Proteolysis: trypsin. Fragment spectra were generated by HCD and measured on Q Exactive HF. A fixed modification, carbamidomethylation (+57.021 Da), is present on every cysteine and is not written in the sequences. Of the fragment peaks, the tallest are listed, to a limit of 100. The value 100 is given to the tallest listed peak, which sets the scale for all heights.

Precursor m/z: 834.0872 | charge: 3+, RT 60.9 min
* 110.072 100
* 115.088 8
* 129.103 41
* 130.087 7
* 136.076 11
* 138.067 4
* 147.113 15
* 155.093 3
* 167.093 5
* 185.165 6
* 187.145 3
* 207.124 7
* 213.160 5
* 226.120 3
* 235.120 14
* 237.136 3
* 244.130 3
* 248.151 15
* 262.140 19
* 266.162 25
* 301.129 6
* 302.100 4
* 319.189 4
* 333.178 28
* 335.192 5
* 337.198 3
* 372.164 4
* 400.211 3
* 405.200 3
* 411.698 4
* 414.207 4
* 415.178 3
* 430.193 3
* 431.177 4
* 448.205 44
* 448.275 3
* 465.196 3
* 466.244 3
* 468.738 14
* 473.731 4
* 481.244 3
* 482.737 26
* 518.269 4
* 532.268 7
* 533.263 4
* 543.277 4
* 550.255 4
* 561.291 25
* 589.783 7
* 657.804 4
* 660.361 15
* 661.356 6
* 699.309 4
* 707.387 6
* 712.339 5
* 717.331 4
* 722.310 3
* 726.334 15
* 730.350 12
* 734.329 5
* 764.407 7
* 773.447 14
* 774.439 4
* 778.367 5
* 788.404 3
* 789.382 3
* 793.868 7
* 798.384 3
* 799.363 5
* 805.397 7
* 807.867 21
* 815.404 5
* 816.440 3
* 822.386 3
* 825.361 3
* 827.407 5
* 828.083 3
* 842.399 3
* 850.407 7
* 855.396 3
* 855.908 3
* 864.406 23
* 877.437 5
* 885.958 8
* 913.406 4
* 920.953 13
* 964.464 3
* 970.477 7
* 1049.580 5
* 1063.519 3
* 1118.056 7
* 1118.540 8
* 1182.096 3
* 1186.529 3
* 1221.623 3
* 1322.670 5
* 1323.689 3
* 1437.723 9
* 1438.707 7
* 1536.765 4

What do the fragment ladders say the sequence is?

From precursor m/z 834.0872 and charge 3+, the neutral mass comes to 2499.240 Da.

The y ladder begins at 19.018 (water plus a proton) and is read from the C-terminus:
y1 147.113: +128.095 = K
y2 262.140: +115.027 = D
y3 333.178: +71.038 = A
y4 448.205: +115.027 = maybe D
y5 561.291: +113.086 = L/I
y6 660.361: +99.070 = V
y7 773.447: +113.086 = L/I
y9 1049.580: +276.133 = a gap that could be L/I + Y
y11 1221.623: +172.043 = a gap that could be D + G
y12 1322.670: +101.047 = T
y14 1536.765: +214.095 = a gap that could be D + V
How far from the last y ion to MH+? 963.48 = a stretch of undetermined residues

b series, reading in from the N-terminus, initial value a proton (1.007):
b2 266.162: +265.155 = a gap that could be H + K
b3 337.198: +71.036 = A
b4 466.244: +129.046 = E
b6 730.350: +264.106 = a gap that could be T + Y
b7 827.407: +97.057 = P
b8 964.464: +137.057 = H
b9 1063.519: +99.055 = V

Between the cleavages of b 1063.519 and y 1322.670, by the precursor mass: 115.07 = D

The steps fix [265.155]AE[264.106]PHVDT[172.043][276.133]LVL[115.027]ADK, where a mass stands for residues that they leave open. I and L are not distinguished.

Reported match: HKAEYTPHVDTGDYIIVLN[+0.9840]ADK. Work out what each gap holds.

265.155 Da is HK, whose residues add up to 265.154.
264.106 Da is YT, whose residues add up to 264.111.
172.043 Da is GD, whose residues add up to 172.048.
276.133 Da is YI, whose residues add up to 276.147.
115.027 Da is N[+0.9840], whose residues add up to 115.027.
The whole peptide comes to 2499.228 Da, against 2499.240 measured.

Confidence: 99%
Identified fragments: 110.07 = Imm-H | 129.10 = y1-H2O | 130.09 = y1-NH3 | 136.08 = Imm-Y | 147.11 = y1 | 167.09 = y3 2+ | 185.17 = internal IV-CO | 207.12 = internal PH-CO | 213.16 = internal IV | 235.12 = internal PH | 237.14 = internal HV | 244.13 = y2-H2O | 248.15 = b2-H2O | 262.14 = y2 | 266.16 = b2 | 302.10 = internal N[+0.9840]AD | 319.19 = b3-H2O | 333.18 = y3 | 337.20 = b3 | 405.20 = b7-H2O 2+ | 414.21 = b7 2+ | 430.19 = y4-H2O | 431.18 = y4-NH3 | 448.21 = y4 | 465.20 = internal AEYT | 466.24 = b4 | 473.73 = b8-H2O 2+ | 482.74 = b8 2+ | 532.27 = b9 2+ | 543.28 = y5-H2O | 561.29 = y5 | 589.78 = b10 2+ | 660.36 = y6 | 712.34 = b6-H2O | 717.33 = b13-H2O 2+ | 726.33 = b13 2+ | 730.35 = b6 | 773.45 = y7 | 788.40 = y21 3+ | 799.36 = b14-NH3 2+ | 807.87 = b14 2+ | 827.41 = b7 | 828.08 = precursor-H2O 3+ | 855.40 = b15-H2O 2+ | 855.91 = b15-NH3 2+ | 864.41 = b15 2+ | 877.44 = y16-NH3 2+ | 885.96 = y16 2+ | 920.95 = b16 2+ | 964.46 = b8 | 970.48 = b17 2+ | 1049.58 = y9 | 1063.52 = b9 | 1118.06 = y20 2+ | 1182.10 = y21 2+ | 1221.62 = y11 | 1322.67 = y12 | 1437.72 = y13 | 1536.77 = y14